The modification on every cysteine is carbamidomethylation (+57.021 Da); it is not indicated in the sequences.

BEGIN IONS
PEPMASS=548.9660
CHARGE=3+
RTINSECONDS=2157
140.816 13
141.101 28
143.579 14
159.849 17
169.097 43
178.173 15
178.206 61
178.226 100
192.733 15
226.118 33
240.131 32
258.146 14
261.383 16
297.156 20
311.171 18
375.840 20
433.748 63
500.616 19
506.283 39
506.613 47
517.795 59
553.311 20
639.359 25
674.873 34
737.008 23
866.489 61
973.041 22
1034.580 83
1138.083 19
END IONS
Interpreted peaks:
y9	1034.580
y7 2+	433.748
y7	866.489
y9 2+	517.795
AP internal	169.097
y15 3+	506.283
y13 2+	674.873
b3	226.118
AP-CO internal	141.101
y12 2+	639.359
b4	297.156
y10 2+	553.311
APAA internal	311.171
Assignment: GAPAAATAPAPTAHK[+114.0429]AK
Posterior probability: 75%
Close rivals: GAPAAATAPAPTAHKAK[+114.0429] (confidence 15%)
Localization is not certain.
Protein: Histone H1.10 (H1-10, Q92522) | Protein positions: 129-145 | Precursor neutral mass: 1643.876 Da

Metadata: The material is from Homo sapiens. Protease used: trypsin. Which instrument and fragmentation? Orbitrap Fusion Lumos and HCD.